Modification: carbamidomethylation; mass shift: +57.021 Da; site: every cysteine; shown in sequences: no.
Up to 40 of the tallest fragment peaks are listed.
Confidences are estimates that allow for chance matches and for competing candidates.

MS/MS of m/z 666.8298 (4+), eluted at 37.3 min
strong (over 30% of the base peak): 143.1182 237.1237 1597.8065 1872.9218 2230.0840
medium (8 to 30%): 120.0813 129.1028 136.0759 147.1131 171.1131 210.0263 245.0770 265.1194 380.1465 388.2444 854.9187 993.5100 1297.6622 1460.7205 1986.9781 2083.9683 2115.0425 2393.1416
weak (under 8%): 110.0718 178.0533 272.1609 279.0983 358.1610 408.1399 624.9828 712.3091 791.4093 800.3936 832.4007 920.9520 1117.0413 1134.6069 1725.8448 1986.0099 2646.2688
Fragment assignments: 110.0718 [imm(H)], 120.0813 [imm(F)], 129.1028 [y1-H2O], 136.0759 [imm(Y)], 143.1182 [a2], 147.1131 [y1], 171.1131 [b2], 237.1237 [int(TY-CO)], 245.0770 [int(DE)], 265.1194 [int(TY)], 272.1609 [b3], 279.0983 [int(YD)], 358.1610 [int(DEI)], 380.1465 [int(TYD)], 408.1399 [int(YDE)], 624.9828 [y14³⁺], 854.9187 [y13-NH3²⁺], 993.5100 [y15²⁺], 1134.6069 [y9], 1297.6622 [y10], 1460.7205 [y11], 1597.8065 [y12], 1725.8448 [y13], 1872.9218 [y14], 1986.0099 [y15], 2115.0425 [y16], 2230.0840 [y17], 2393.1416 [y18]
Peptide call: GITYDEIFQHYYVEELRDFVK [99%]
PTMs: none; Monoisotopic mass: 2663.2908 Da; Cleavages seen: 12 of 20; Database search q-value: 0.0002; Protein: SAP domain-containing protein (ACA1_184730, L8H562); Precursor neutral mass: 2663.290 Da; Residues whose order the peaks leave open: G1-I2, V13-V20

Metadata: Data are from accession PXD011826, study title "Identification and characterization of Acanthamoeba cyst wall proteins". The sample under study is from Acanthamoeba castellanii str. Neff. Recorded for this sample: strain: Neff; material: purified mature cyst walls. Cleaved with trypsin.